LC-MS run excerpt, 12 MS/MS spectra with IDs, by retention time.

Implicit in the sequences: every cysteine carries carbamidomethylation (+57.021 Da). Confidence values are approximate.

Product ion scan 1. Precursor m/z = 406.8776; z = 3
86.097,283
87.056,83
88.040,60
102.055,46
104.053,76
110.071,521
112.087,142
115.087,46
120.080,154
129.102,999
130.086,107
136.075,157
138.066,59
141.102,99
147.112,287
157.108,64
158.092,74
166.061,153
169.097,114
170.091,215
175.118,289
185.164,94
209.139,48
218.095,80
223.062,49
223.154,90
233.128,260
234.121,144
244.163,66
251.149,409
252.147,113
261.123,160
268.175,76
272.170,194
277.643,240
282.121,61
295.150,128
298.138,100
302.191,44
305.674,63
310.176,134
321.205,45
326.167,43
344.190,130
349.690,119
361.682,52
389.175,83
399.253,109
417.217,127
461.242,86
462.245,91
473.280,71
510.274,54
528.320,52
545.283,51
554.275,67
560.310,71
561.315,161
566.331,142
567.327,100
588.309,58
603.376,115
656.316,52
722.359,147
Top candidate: KAPAEPDTHPR
Match probability: 0.90
Other contenders: -
Modifications: none | Calculated monoisotopic mass: 1217.6153 Da | Error: -3.5 ppm | Cleavages seen: 4 of 10 | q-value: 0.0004 | Taxon: Nitrospira moscoviensis
Interpreted peaks: 175.118 is y(1)+; 272.170 is y(2)+; 510.274 is y(4)+; 722.359 is y(6)+; 361.682 is y(6)++; 157.108 is y(1)-H2O+; 158.092 is y(1)-NH3+; 88.040 is imm. D; 102.055 is imm. E; 110.071 is imm. H; 112.087 is imm. R-NH3

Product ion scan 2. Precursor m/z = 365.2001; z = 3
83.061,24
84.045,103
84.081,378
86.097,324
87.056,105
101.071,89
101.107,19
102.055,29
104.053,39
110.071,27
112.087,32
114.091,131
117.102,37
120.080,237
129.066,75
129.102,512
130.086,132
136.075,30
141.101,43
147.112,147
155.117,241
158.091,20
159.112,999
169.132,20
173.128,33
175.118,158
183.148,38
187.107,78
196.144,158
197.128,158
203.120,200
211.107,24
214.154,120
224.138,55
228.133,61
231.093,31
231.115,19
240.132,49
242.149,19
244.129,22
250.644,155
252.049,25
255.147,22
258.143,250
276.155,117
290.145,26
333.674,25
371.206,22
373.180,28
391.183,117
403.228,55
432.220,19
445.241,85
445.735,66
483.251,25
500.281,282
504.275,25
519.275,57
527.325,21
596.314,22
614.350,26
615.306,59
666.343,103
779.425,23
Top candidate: SVQIFKDEK
Match probability: 0.99
Other contenders: -
Modifications: none | Calculated monoisotopic mass: 1092.5815 Da | Error: -2.8 ppm | Cleavages seen: 7 of 8 | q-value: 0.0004 | Taxon: Nitrospira moscoviensis
Interpreted peaks: 147.112 is y(1)+; 276.155 is y(2)+; 391.183 is y(3)+; 519.275 is y(4)+; 666.343 is y(5)+; 333.674 is y(5)++; 779.425 is y(6)+; 187.107 is b(2)+; 129.102 is y(1)-H2O+; 130.086 is y(1)-NH3+; 258.143 is y(2)-H2O+; 445.241 is y(7)-H2O++; 445.735 is y(7)-NH3++; 159.112 is a(2)+; 214.154 is int(QI-CO); 228.133 is int(VQ); 242.149 is int(QI); 244.129 is int(KD); 504.275 is int(IFKD); 84.045 is imm. E-H2O; 84.081 is imm. K-NH3; 86.097 is imm. L/I; 101.071 is imm. Q; 101.107 is imm. K; 102.055 is imm. E; 120.080 is imm. F

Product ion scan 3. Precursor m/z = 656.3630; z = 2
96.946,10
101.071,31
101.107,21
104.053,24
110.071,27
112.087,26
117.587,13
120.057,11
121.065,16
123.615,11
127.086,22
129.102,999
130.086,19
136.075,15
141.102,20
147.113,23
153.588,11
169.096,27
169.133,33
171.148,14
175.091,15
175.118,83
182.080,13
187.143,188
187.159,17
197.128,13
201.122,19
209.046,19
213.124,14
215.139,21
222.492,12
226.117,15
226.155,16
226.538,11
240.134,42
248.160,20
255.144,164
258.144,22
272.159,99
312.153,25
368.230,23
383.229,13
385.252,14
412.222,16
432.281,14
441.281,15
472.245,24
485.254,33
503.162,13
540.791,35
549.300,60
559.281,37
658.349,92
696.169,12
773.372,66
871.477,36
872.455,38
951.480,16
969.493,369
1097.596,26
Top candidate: TIKPVDVSPAER
Match probability: 0.99
Other contenders: -
Modifications: none | Calculated monoisotopic mass: 1310.7194 Da | Error: -6.1 ppm | Cleavages seen: 8 of 11 | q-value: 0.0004 | Taxon: Nitrospira moscoviensis
Interpreted peaks: 175.118 is y(1)+; 472.245 is y(4)+; 559.281 is y(5)+; 658.349 is y(6)+; 773.372 is y(7)+; 872.455 is y(8)+; 969.493 is y(9)+; 485.254 is y(9)++; 1097.596 is y(10)+; 549.300 is y(10)++; 215.139 is b(2)+; 951.480 is y(9)-H2O+; 540.791 is y(10)-NH3++; 197.128 is b(2)-H2O+; 368.230 is b(7)-H2O++; 187.143 is a(2)+; 312.153 is int(PVD); 101.107 is imm. K; 112.087 is imm. R-NH3

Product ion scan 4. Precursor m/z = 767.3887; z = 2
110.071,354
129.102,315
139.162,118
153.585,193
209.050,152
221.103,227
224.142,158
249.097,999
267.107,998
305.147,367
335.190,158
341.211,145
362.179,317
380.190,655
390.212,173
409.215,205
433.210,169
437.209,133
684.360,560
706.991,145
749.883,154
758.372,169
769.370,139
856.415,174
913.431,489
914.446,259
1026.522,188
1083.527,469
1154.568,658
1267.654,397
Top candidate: EHLAGLGHSIEQSR
Match probability: 0.90
Other contenders: -
Modifications: none | Calculated monoisotopic mass: 1532.7696 Da | Error: -4.4 ppm | Cleavages seen: 7 of 13 | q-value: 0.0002 | Taxon: Nitrospira moscoviensis
Interpreted peaks: 390.212 is y(3)+; 856.415 is y(7)+; 913.431 is y(8)+; 1026.522 is y(9)+; 1083.527 is y(10)+; 1154.568 is y(11)+; 1267.654 is y(12)+; 267.107 is b(2)+; 380.190 is b(3)+; 249.097 is b(2)-H2O+; 362.179 is b(3)-H2O+; 433.210 is b(4)-H2O+; 758.372 is precursor-H2O++; 110.071 is imm. H

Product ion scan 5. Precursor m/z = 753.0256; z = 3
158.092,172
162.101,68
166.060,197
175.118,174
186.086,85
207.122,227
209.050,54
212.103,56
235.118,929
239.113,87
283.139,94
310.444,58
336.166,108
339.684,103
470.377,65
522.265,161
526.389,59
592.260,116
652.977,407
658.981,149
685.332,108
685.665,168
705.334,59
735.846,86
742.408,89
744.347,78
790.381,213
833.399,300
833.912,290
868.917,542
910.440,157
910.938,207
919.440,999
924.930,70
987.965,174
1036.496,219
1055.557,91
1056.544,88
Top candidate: NAPHTASAVTANEWERPYSR
Match probability: 0.90
Other contenders: -
Modifications: none | Calculated monoisotopic mass: 2256.0672 Da | Error: -5.4 ppm | Cleavages seen: 8 of 19 | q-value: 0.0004 | Taxon: Nitrospira moscoviensis
Interpreted peaks: 175.118 is y(1)+; 522.265 is y(4)+; 339.684 is y(5)++; 833.399 is y(14)++; 868.917 is y(15)++; 919.440 is y(16)++; 987.965 is y(17)++; 658.981 is y(17)+++; 1036.496 is y(18)++; 186.086 is b(2)+; 283.139 is b(3)+; 790.381 is y(6)-NH3+; 910.440 is y(16)-H2O++; 158.092 is a(2)+; 207.122 is int(PH-CO); 235.118 is int(PH); 239.113 is int(HT); 336.166 is int(PHT); 910.938 is y(16)-H2O++ 13C

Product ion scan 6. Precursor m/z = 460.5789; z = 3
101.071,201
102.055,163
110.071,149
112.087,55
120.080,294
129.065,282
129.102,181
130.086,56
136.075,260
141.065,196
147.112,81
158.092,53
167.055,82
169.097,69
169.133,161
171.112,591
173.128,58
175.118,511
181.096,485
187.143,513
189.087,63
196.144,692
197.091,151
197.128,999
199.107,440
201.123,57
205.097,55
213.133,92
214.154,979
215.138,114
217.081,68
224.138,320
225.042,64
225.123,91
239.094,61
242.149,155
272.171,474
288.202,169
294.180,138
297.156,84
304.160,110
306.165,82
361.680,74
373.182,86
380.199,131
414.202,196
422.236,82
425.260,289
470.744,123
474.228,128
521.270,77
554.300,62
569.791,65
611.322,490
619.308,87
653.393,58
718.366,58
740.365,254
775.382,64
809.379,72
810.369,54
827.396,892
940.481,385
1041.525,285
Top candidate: QLPTLSEGEHLR
Match probability: 0.99
Other contenders: -
Modifications: none | Calculated monoisotopic mass: 1378.7205 Da | Error: -4.1 ppm | Cleavages seen: 10 of 11 | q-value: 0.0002 | Taxon: Nitrospira moscoviensis
Interpreted peaks: 175.118 is y(1)+; 288.202 is y(2)+; 425.260 is y(3)+; 213.133 is y(3)++; 554.300 is y(4)+; 611.322 is y(5)+; 306.165 is y(5)++; 740.365 is y(6)+; 827.396 is y(7)+; 414.202 is y(7)++; 940.481 is y(8)+; 470.744 is y(8)++; 1041.525 is y(9)+; 521.270 is y(9)++; 569.791 is y(10)++; 380.199 is y(10)+++; 242.149 is b(2)+; 158.092 is y(1)-NH3+; 361.680 is y(6)-H2O++; 809.379 is y(7)-H2O+; 810.369 is y(7)-NH3+; 224.138 is b(2)-H2O+; 225.123 is b(2)-NH3+; 422.236 is b(4)-H2O+; 101.071 is a(1)+; 214.154 is a(2)+; 171.112 is int(PT-CO); 173.128 is int(LS-CO); 181.096 is int(PT-H2O); 187.143 is int(TL-CO); 189.087 is int(SE-CO); 197.128 is int(TL-H2O); 199.107 is int(PT); 201.123 is int(LS); 215.138 is int(TL); 217.081 is int(SE); 102.055 is imm. E; 110.071 is imm. H; 112.087 is imm. R-NH3

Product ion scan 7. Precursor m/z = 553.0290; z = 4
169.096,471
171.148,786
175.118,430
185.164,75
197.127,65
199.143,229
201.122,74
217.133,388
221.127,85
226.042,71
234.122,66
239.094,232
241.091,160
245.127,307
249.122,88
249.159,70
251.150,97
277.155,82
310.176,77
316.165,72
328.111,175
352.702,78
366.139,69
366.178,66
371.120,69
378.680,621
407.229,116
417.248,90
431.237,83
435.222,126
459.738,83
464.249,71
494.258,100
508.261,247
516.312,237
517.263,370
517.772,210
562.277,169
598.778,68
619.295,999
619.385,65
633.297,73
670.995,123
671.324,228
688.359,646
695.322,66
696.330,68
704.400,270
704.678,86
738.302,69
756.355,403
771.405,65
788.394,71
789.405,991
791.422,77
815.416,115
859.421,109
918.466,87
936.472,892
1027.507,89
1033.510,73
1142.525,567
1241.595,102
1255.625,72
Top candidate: VVLVREETSPDDIHGMNAAR
Match probability: 0.90
Other contenders: -
Modifications: none | Calculated monoisotopic mass: 2208.0957 Da | Error: -4.0 ppm | Cleavages seen: 9 of 19 | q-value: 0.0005 | Taxon: Nitrospira moscoviensis
Interpreted peaks: 175.118 is y(1)+; 431.237 is y(4)+; 562.277 is y(5)+; 619.295 is y(6)+; 756.355 is y(7)+; 378.680 is y(7)++; 435.222 is y(8)++; 598.778 is y(11)++; 633.297 is y(17)+++; 670.995 is y(18)+++; 199.143 is b(2)+; 815.416 is b(15)-H2O++; 171.148 is a(2)+; 328.111 is int(PDD); 366.178 is int(DIH); 671.324 is y(18)+++ 13C
Likely interfering peptide: APFTGDVIER (2+, m/z 552.79): 169.096 is b(2)+; 316.165 is b(3)+; 417.248 is y(3)+; 516.312 is y(4)+; 688.359 is y(6)+; 789.405 is y(7)+; 936.472 is y(8)+

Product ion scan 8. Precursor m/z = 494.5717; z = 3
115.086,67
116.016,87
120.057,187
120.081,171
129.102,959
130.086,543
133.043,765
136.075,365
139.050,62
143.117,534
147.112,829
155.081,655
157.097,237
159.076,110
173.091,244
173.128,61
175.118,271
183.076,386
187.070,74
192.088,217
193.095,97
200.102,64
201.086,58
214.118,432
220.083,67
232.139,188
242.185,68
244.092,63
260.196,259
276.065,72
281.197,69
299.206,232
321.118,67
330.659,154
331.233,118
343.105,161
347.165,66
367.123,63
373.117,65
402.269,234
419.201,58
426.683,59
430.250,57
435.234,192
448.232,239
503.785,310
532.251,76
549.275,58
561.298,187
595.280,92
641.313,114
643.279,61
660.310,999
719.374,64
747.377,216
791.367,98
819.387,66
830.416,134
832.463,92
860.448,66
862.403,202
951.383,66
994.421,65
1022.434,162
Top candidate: EACDFRDSVAAIK
Match probability: 0.99
Other contenders: -
Modifications: only the fixed ones | Calculated monoisotopic mass: 1480.6980 Da | Error: -3.2 ppm | Cleavages seen: 8 of 12 | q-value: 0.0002 | Taxon: Nitrospira moscoviensis
Interpreted peaks: 147.112 is y(1)+; 260.196 is y(2)+; 331.233 is y(3)+; 402.269 is y(4)+; 430.250 is y(8)++; 503.785 is y(9)++; 561.298 is y(10)++; 641.313 is y(11)++; 201.086 is b(2)+; 129.102 is y(1)-H2O+; 130.086 is y(1)-NH3+; 242.185 is y(2)-H2O+; 183.076 is b(2)-H2O+; 343.105 is b(3)-H2O+; 173.091 is a(2)+; 419.201 is int(DFR); 120.081 is imm. F; 133.043 is imm. C(cam)

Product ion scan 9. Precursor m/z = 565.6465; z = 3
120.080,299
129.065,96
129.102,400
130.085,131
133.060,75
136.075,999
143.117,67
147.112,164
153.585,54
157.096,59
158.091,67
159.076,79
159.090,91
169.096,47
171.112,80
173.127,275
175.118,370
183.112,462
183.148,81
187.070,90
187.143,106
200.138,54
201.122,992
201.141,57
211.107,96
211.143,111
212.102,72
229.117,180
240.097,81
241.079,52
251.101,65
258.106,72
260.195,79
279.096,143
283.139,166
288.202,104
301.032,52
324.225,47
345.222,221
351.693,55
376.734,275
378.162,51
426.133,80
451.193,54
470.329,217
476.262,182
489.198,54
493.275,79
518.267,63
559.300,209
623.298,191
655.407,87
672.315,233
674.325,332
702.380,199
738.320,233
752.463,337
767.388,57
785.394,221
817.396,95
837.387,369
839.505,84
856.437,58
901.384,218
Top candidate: KVEEGELASPGQPLLK
Match probability: 0.99
Other contenders: -
Modifications: none | Calculated monoisotopic mass: 1693.9251 Da | Error: -4.3 ppm | Cleavages seen: 9 of 15 | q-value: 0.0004 | Taxon: Nitrospira moscoviensis
Interpreted peaks: 147.112 is y(1)+; 260.195 is y(2)+; 187.143 is y(3)++; 470.329 is y(4)+; 655.407 is y(6)+; 752.463 is y(7)+; 376.734 is y(7)++; 672.315 is b(6)+; 785.394 is b(7)+; 856.437 is b(8)+; 129.102 is y(1)-H2O+; 130.085 is y(1)-NH3+; 211.143 is b(2)-NH3+; 767.388 is b(7)-H2O+; 283.139 is int(PGQ); 324.225 is int(PLL); 493.275 is int(PGQPL)
Likely interfering peptide: EVYDM[+15.9949]MGIR (2+, m/z 565.25): 175.118 is y(1)+; 229.117 is b(2)+; 288.202 is y(2)+; 345.222 is y(3)+; 476.262 is y(4)+; 623.298 is y(5)+; 738.320 is y(6)+; 901.384 is y(7)+

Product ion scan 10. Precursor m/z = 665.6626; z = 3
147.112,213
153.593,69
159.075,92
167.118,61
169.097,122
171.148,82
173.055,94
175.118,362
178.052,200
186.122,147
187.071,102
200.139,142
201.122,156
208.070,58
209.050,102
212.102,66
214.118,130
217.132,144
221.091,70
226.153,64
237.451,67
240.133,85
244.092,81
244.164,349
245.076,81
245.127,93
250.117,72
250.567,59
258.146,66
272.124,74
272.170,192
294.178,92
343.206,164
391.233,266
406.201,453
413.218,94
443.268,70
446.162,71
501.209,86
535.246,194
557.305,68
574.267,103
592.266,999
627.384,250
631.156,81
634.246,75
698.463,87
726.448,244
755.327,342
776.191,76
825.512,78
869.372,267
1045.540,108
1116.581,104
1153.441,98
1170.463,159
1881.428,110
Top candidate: AKGIGSIVVGDENYGEGSSR
Match probability: 0.99
Other contenders: -
Modifications: none | Calculated monoisotopic mass: 1993.9705 Da | Error: -2.3 ppm | Cleavages seen: 10 of 19 | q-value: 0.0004 | Taxon: Nitrospira moscoviensis
Interpreted peaks: 175.118 is y(1)+; 406.201 is y(4)+; 535.246 is y(5)+; 592.266 is y(6)+; 755.327 is y(7)+; 869.372 is y(8)+; 1170.463 is y(11)+; 200.139 is b(2)+; 627.384 is b(7)+; 726.448 is b(8)+; 825.512 is b(9)+; 245.127 is y(2)-NH3+; 1153.441 is y(11)-NH3+; 240.133 is b(3)-NH3+; 159.075 is int(GE-CO); 173.055 is int(GD); 186.122 is int(KG); 187.071 is int(GE); 201.122 is int(SI); 221.091 is int(YG); 244.092 is int(EN); 245.076 is int(DE); 258.146 is int(IGS); 272.124 is int(VGD)

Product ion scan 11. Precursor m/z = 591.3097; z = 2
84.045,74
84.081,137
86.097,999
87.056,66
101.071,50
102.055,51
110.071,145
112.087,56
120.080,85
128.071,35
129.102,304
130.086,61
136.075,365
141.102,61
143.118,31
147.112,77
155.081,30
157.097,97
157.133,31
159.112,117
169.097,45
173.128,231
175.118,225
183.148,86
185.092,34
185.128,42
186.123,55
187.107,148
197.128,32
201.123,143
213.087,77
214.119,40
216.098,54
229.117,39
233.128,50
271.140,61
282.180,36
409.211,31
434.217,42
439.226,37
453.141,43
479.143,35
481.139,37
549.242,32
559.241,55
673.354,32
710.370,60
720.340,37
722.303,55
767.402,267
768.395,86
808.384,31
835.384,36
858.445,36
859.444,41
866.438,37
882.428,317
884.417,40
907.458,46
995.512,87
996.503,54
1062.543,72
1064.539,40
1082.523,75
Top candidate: VSIDGGTLTYR
Match probability: 0.99
Other contenders: -
Modifications: none | Calculated monoisotopic mass: 1180.6088 Da | Error: -3.3 ppm | Cleavages seen: 5 of 10 | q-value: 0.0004 | Taxon: Nitrospira moscoviensis
Interpreted peaks: 175.118 is y(1)+; 439.226 is y(3)+; 767.402 is y(7)+; 882.428 is y(8)+; 995.512 is y(9)+; 187.107 is b(2)+; 1064.539 is y(10)-H2O+; 169.097 is b(2)-H2O+; 282.180 is b(3)-H2O+; 159.112 is a(2)+; 173.128 is int(SI-CO); 201.123 is int(SI); 216.098 is int(GGT); 229.117 is int(ID); 86.097 is imm. L/I; 112.087 is imm. R-NH3; 136.075 is imm. Y

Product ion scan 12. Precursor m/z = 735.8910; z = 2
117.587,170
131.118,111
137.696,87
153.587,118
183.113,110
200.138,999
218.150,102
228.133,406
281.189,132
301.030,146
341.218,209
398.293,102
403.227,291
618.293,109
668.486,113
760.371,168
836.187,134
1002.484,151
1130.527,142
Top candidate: NILQELDEIGQAK
Match probability: 0.90
Other contenders: -
Modifications: none | Calculated monoisotopic mass: 1469.7726 Da | Error: -3.5 ppm | Cleavages seen: 5 of 12 | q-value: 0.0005 | Taxon: Nitrospira moscoviensis
Interpreted peaks: 218.150 is y(2)+; 403.227 is y(4)+; 760.371 is y(7)+; 228.133 is b(2)+; 341.218 is b(3)+; 200.138 is a(2)+

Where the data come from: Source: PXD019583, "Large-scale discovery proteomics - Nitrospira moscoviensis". The sample under study is from Nitrospira moscoviensis. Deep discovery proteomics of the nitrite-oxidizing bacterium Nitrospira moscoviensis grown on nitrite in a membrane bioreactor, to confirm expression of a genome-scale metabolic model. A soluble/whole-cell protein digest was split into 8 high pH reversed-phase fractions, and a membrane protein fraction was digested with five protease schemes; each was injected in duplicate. Digestion of the proteins employed trypsin. Tandem mass spectra were obtained on Q Exactive.